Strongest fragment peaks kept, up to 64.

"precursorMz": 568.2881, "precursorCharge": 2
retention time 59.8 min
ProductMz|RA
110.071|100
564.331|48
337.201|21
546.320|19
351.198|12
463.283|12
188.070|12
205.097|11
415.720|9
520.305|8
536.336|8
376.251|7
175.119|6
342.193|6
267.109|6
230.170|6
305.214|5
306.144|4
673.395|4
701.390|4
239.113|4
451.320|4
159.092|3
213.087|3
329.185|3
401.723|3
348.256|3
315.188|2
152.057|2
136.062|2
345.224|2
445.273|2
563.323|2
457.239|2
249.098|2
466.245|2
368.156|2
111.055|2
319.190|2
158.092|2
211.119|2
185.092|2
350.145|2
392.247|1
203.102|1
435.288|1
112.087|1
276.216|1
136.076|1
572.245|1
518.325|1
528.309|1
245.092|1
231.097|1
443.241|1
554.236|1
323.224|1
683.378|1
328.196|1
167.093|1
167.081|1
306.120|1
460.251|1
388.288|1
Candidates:
1. [+304.2071]-ASTHETW | 95%
Monoisotopic mass: 1134.5630 Da; Precursor mass error: -1.2 ppm; Share of listed intensity explained: 75%; Taxon: Homo sapiens; Observed mass: 1134.562 Da; Specificity: one end was not made by the enzyme
Peak labels: 110.071 imm. H, 159.092 imm. W, 203.102 int. ET-CO, 205.097 y1+, 211.119 int. TH-CO, 213.087 int. ET-H2O, 231.097 int. ET, 239.113 int. TH, 249.098 int. HE-H2O, 267.109 int. HE, 305.214 tag ion, 306.144 y2+, 342.193 b4-H2O++, 348.256 a1+, 350.145 int. THE-H2O, 351.198 b4++, 368.156 int. THE, 376.251 b1+, 415.720 b5++, 435.288 a2+, 445.273 b2-H2O+, 457.239 b6-H2O++, 463.283 b2+, 466.245 b6++, 536.336 a3+, 546.320 b3-H2O+, 554.236 y4-H2O+, 564.331 b3+, 572.245 y4+, 673.395 a4+, 683.378 b4-H2O+, 701.390 b4+

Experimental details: The sample was taken from Homo sapiens. Cleaved with trypsin. MS2 spectra: HCD, acquired on Orbitrap Exploris 480.